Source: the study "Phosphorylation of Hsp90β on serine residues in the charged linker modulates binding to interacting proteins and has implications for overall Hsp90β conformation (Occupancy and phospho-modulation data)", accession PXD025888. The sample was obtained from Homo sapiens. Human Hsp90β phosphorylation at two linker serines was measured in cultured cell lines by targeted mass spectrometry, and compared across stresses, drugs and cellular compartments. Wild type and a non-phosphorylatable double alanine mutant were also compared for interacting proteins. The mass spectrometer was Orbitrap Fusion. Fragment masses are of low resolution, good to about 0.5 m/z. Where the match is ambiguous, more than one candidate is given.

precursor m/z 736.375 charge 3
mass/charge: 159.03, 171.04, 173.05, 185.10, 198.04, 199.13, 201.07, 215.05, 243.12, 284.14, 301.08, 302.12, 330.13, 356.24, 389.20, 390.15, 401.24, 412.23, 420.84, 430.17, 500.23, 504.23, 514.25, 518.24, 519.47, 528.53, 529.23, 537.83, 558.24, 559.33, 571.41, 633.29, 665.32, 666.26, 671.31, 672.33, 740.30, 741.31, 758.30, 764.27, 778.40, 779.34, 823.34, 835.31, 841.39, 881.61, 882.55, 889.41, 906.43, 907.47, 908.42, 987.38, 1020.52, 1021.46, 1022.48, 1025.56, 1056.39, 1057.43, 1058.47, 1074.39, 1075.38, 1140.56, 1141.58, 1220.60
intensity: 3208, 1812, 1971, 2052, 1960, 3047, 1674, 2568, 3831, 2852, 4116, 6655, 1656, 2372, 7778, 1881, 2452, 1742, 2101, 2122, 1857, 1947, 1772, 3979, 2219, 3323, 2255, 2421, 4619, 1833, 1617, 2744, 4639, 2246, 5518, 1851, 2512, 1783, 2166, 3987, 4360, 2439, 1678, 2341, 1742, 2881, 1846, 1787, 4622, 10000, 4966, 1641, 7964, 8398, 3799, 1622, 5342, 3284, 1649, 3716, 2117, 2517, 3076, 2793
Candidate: YHEQLSTQSLIELFESFK[Label:13C(6)15N(2)]
Assignment confidence: secure
PTMs: a heavy SILAC label on K18 | Theoretical neutral mass: 2206.1037 Da | Share of listed intensity explained: 53% | Backbone bonds with an ion: 14 of 17 | Protein match: Clathrin heavy chain 1 (CLTC, Q00610) | Location: 689-706 | Organism: Homo sapiens | Measured neutral mass: 2206.103 Da
Ion assignments: [(907.47, "y7+"), (1020.52, "y8+"), (389.20, "y3+"), (302.12, "y2+"), (671.31, "b5+"), (908.42, "y7+ 13C"), (665.32, "y5+"), (558.24, "b4+"), (778.40, "y6+"), (301.08, "b2+"), (518.24, "y4+"), (1074.39, "b9+"), (284.14, "y2-H2O+"), (1220.60, "y10+"), (740.30, "b6-H2O+"), (779.34, "y6+ 13C"), (537.83, "b9++"), (529.23, "b9-NH3++ or b9-H2O++"), (666.26, "y5+ 13C"), (758.30, "b6+"), (430.17, "b3+"), (1075.38, "b9+ 13C"), (390.15, "y3+ 13C"), (500.23, "y4-H2O+"), (672.33, "b5+ 13C"), (559.33, "b4+ 13C"), (889.41, "y15++ or y7-H2O+"), (412.23, "b3-H2O+"), (841.39, "b7-H2O+"), (987.38, "b8+")]